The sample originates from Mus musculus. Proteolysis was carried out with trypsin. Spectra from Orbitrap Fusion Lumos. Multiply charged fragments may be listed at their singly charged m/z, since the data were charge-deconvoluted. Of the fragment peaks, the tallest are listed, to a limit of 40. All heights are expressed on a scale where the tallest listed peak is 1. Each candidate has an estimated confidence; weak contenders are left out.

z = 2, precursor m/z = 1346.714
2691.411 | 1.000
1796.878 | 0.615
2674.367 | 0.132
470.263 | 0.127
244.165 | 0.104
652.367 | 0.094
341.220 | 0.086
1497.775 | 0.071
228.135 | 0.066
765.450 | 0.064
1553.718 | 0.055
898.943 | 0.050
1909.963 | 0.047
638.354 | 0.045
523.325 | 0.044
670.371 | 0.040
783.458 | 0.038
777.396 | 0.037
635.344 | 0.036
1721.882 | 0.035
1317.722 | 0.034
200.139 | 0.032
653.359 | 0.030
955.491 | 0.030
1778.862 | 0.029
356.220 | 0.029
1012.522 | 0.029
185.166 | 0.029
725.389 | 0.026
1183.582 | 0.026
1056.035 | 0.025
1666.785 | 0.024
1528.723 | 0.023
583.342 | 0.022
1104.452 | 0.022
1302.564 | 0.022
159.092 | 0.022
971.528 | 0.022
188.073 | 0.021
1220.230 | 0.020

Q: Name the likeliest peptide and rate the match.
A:
1. NLIELSLLPSDTGRPDVFSPAPEPK	0.99

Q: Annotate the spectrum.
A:
ion	m/z
a2	200.139
b2	228.135
y2	244.165
b3	341.220
int. LIE	356.220
b4	470.263
b5	583.342
y6	638.354
b6-H2O	652.367
b6-NH3	653.359
b6	670.371
y7	725.389
b7-H2O	765.450
b7	783.458
y17^2	898.943
y18^2	955.491
y9	971.528
y11	1183.582
y14	1497.775
b16	1721.882
y17-H2O	1778.862
y17	1796.878
y18	1909.963

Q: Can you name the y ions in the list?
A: y2, y6, y7, y9, y11, y14, y17 and y18.